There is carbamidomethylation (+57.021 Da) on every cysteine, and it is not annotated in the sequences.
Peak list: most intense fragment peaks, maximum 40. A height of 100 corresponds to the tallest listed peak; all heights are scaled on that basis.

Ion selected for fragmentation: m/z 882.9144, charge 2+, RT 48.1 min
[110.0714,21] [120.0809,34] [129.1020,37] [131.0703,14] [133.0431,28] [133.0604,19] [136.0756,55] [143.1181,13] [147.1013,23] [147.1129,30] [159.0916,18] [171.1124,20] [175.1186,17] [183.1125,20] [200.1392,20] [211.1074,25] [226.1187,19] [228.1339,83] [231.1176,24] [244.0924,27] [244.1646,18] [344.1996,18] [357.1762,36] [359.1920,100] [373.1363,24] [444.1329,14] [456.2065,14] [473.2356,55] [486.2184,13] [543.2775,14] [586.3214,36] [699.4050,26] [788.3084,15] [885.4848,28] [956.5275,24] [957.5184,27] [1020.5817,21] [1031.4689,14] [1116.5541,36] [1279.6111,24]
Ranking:
  LNEEYCAWILNPDK: high
Mods: only the fixed ones
Bond coverage: 11 of 13
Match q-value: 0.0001
From protein: OVARIAN TUMOR DOMAIN-containing deubiquitinating enzyme 2 (OTU2, Q9LPT6)
Protein positions: 58-71
Species: Arabidopsis thaliana
Labelled peaks: {"y1-H2O": 129.1020, "C(cam) immonium": 133.0431, "Y immonium": 136.0756, "y1": 147.1129, "W immonium": 159.0916, "a2": 200.1392, "b2-NH3": 211.1074, "b2": 228.1339, "NE internal": 244.0924, "b3": 357.1762, "y3": 359.1920, "NEE internal": 373.1363, "y4-NH3": 456.2065, "y4": 473.2356, "b4": 486.2184, "y5": 586.3214, "y6": 699.4050, "y7": 885.4848, "y8": 956.5275, "y9": 1116.5541, "y10": 1279.6111}

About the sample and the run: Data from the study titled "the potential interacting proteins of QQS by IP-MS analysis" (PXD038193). Derived from Arabidopsis thaliana. Anthers at flower stages 12-15 were collected; proteins were immunoprecipitated via the FLAG or GFP tag and analysed by LC-MS/MS on an LTQ instrument. Sample details: material: anthers; time: flower stage 12-15; genotype: QQS overexpression (35S:QQS-Flag); extract: anti-FLAG immunoprecipitation. The protease here was trypsin. Setup: LTQ, HCD.